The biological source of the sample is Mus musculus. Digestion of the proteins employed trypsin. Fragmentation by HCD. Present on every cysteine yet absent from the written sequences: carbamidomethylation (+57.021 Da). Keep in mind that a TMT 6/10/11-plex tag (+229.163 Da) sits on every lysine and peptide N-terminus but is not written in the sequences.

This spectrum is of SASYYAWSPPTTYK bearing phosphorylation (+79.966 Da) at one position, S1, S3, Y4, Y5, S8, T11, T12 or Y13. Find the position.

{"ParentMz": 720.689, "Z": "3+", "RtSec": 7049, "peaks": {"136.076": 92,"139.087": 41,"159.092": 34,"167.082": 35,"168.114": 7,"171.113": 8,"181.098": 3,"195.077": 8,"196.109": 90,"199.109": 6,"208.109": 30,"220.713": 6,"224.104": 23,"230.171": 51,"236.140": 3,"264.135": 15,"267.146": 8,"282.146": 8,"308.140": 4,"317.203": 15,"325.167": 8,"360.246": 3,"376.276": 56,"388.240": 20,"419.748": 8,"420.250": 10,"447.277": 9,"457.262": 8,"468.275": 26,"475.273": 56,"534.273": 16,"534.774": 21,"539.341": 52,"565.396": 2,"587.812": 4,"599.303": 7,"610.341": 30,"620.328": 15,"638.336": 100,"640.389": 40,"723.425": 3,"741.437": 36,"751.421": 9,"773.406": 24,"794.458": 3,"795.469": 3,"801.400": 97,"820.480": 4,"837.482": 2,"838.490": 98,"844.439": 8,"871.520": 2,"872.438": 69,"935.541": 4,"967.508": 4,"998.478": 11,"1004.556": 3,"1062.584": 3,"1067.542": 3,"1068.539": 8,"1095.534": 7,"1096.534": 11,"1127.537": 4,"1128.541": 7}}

The modification sits at S8, so the peptide is SASYYAWS[+79.9663]PPTTYK. The observation of b(5) at 801.400 and b(6) at 872.438 is consistent with S8 and inconsistent with Y5. The ion evidence from y(6)++ at 468.275, y(4) at 741.437 and y(5) at 838.490 matches a modified S8 and not a modification on T11. What is seen for b(4) at 638.336, b(5) at 801.400 and b(6) at 872.438 fits S8 and does not fit Y4.

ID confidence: firm
Fragment matches: 376.276 (y(1)) | 539.341 (y(2)) | 640.389 (y(3)) | 741.437 (y(4)) | 838.490 (y(5)) | 419.748 (y(5)++) | 935.541 (y(6)) | 468.275 (y(6)++) | 317.203 (b(1)) | 388.240 (b(2)) | 475.273 (b(3)) | 638.336 (b(4)) | 801.400 (b(5)) | 872.438 (b(6)) | 723.425 (y(4)-H2O) | 820.480 (y(5)-H2O) | 1004.556 (y(7)-H3PO4) | 457.262 (b(3)-H2O) | 620.328 (b(4)-H2O) | 1127.537 (b(8)-H3PO4) | 360.246 (a(2)) | 447.277 (a(3)) | 610.341 (a(4)) | 773.406 (a(5)) | 844.439 (a(6)) | 171.113 (int PT-CO) | 181.098 (int PT-H2O) | 199.109 (int PT) | 136.076 (imm Y) | 159.092 (imm W) | 230.171 (whole tag)